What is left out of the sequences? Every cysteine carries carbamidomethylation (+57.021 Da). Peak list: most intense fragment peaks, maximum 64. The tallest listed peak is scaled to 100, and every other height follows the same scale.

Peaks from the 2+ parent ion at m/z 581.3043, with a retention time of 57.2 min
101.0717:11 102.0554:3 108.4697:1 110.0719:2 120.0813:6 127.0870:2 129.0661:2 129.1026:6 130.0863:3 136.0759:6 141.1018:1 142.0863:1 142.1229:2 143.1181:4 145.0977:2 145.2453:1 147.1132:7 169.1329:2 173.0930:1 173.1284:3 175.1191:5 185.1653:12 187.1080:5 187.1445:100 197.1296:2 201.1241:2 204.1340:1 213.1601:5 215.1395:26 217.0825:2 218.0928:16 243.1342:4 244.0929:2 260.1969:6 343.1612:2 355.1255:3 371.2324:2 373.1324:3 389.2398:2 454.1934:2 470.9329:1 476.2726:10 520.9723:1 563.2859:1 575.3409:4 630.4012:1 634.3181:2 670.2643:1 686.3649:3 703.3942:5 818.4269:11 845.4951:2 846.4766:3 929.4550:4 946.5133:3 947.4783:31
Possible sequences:
1. TLEDQVSELK (firm)
Calculated monoisotopic mass: 1160.5925 Da | Share of listed intensity explained: 71% | Bond coverage: 8 of 9 | Order not fixed by the main ion series: T1-L2
Peak labels: 101.0717 is imm(Q), 102.0554 is imm(E), 129.1026 is y1-H2O, 130.0863 is y1-NH3, 147.1132 is y1, 187.1080 is int VS, 187.1445 is a2, 197.1296 is b2-H2O, 215.1395 is b2, 217.0825 is int SE, 243.1342 is int LE, 244.0929 is int DQ, 260.1969 is y2, 343.1612 is int DQV, 371.2324 is y3-H2O, 389.2398 is y3, 476.2726 is y4, 575.3409 is y5, 703.3942 is y6, 818.4269 is y7, 929.4550 is y8-H2O, 947.4783 is y8

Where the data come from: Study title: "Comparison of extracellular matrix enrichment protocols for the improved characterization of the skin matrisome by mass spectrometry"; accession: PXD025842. The biological material was derived from Mus musculus. The sample: material: back skin; extract: enzymatic decellularization (phospholipase A2). The peptides result from digestion with trypsin. The instrument used was Q Exactive HF.